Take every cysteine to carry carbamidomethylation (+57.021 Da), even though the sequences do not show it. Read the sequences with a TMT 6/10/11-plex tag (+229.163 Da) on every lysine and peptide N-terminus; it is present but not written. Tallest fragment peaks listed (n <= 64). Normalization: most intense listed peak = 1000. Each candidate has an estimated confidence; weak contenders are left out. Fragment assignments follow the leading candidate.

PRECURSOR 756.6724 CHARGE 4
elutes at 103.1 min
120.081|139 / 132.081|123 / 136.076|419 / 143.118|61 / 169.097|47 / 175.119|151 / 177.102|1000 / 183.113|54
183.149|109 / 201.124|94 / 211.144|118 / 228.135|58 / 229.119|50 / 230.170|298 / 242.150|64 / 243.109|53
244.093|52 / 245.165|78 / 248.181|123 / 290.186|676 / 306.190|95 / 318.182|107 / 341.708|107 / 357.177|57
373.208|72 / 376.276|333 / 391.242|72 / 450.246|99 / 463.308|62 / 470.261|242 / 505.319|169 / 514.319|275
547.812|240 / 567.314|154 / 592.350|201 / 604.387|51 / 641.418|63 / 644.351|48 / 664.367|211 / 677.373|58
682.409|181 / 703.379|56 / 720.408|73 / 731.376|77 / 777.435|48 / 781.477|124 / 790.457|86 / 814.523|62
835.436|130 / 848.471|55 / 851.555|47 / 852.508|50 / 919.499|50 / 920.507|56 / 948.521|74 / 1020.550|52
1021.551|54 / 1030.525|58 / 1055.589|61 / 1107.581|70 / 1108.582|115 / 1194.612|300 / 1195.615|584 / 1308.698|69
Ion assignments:
373.208  y4
470.261  y5 +P
567.314  y6 +P
664.367  y7 +P
514.319  b3 +VGQ
682.409  b5 +PA
781.477  b6 +V
852.508  b7 +A
230.170  cleaved tag
Potential peptides:
  VGQPAVAGNAAVNIVTDQILQAPPPPSGI [0.90]
Elemental formula: C132[13C]4H224N35[15N]O41
Matched intensity: 18%
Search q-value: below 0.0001
Measured neutral mass: 3022.660 Da

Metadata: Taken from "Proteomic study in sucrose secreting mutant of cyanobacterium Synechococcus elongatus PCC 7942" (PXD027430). Sample from Synechococcus elongatus PCC 7942 = FACHB-805. The sample: strain: PCC 7942. The digesting enzyme was trypsin. Note that the instrument was Q Exactive HF.